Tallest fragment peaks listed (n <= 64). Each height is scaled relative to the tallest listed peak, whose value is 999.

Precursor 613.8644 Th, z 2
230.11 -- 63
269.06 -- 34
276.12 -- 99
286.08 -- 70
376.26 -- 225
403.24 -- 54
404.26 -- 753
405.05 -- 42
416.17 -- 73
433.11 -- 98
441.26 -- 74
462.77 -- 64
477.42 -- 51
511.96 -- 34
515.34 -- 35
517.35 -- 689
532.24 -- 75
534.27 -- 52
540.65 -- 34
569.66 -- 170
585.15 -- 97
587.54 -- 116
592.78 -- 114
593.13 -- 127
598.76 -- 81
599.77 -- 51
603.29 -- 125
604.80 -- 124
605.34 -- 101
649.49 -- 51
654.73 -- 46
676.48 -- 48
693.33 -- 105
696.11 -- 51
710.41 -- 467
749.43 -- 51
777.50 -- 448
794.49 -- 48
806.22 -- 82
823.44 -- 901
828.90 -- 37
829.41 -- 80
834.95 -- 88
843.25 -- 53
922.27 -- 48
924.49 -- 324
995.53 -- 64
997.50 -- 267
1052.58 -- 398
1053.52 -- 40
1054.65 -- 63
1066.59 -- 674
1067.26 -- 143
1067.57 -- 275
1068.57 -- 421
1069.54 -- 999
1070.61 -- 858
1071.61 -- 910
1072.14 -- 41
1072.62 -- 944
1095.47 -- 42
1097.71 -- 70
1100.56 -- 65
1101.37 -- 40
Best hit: [TMTpro]-VLPYFQR [0.99]
Elemental formula: C53[13C]7H92N12[15N]2O13; Monoisotopic mass: 1225.7144 Da; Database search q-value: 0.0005; Protein: Choline dehydrogenase (KY5_7983c, A0A291QMQ5); Position in protein: 119-125; Species: Streptomyces formicae; Order not fixed by the main ion series: P3-Y4
Peak assignments: {"y5": 710.41, "y6": 823.44, "b1": 404.26, "b2": 517.35, "b4": 777.50, "b5": 924.49, "b6": 1052.58, "y2-NH3": 286.08, "y3-NH3": 433.11, "y5-NH3": 693.33, "a1": 376.26, "a4": 749.43, "prec-H2O++": 604.80, "b6 13C": 1053.52}

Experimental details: Sample organism: Streptomyces formicae. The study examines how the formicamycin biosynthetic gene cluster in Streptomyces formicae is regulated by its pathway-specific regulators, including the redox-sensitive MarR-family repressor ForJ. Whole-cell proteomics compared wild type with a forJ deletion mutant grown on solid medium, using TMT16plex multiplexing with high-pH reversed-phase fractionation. Sample conditions: material: whole-cell biomass; medium: SFM agar; time: 5 days growth. Protease used: trypsin. For these measurements the instrument was Orbitrap Eclipse and fragmentation was done by CID. Fragment masses are of low resolution, good to about 0.5 m/z.